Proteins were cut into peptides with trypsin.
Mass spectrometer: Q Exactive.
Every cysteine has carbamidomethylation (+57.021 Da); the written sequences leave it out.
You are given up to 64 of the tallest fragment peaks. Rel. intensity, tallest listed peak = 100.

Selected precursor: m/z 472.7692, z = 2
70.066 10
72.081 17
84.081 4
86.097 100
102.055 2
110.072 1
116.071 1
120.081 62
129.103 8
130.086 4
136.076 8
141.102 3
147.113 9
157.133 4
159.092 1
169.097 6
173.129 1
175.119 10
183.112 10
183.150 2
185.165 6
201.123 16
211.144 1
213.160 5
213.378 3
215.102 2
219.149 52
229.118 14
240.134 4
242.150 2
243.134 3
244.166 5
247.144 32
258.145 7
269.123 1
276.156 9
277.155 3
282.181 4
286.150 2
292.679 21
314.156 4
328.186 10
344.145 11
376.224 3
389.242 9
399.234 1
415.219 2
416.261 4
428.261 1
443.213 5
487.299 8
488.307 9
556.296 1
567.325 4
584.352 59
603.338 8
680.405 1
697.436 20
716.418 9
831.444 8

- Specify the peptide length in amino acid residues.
  Its length is 8 residues.

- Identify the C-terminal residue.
  Lysine, written K.

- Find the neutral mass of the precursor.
  943.524 Da, obtained as 2 × (m/z − 1.00728).

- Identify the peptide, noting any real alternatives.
  1. LDLDVLEK [0.99]

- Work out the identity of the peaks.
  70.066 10 ?
72.081 17 Imm-V
84.081 4 Imm-K-17
86.097 100 Imm-L/I
102.055 2 Imm-E
110.072 1 ?
116.071 1 ?
120.081 62 ?
129.103 8 y1-18
130.086 4 y1-17
136.076 8 ?
141.102 3 ?
147.113 9 y1
157.133 4 ?
159.092 1 ?
169.097 6 ?
173.129 1 ?
175.119 10 ?
183.112 10 ?
183.150 2 ?
185.165 6 ?
201.123 16 a2
211.144 1 ?
213.160 5 ?
213.378 3 ?
215.102 2 ?
219.149 52 ?
229.118 14 b2
240.134 4 ?
242.150 2 ?
243.134 3 ?
244.166 5 ?
247.144 32 ?
258.145 7 y2-18
269.123 1 ?
276.156 9 y2
277.155 3 ?
282.181 4 ?
286.150 2 ?
292.679 21 ?
314.156 4 ?
328.186 10 int(LDV)
344.145 11 int(DLD)
376.224 3 ?
389.242 9 y3
399.234 1 ?
415.219 2 ?
416.261 4 ?
428.261 1 ?
443.213 5 int(DLDV)
487.299 8 ?
488.307 9 y4
556.296 1 b5
567.325 4 ?
584.352 59 ?
603.338 8 y5
680.405 1 ?
697.436 20 ?
716.418 9 y6
831.444 8 y7
Probable second peptide in the scan: FVLPALQR [z=2] - 175.12 [y1], 247.14 [b2], 416.26 [y3], 487.30 [y4], 584.35 [y5], 697.44 [y6]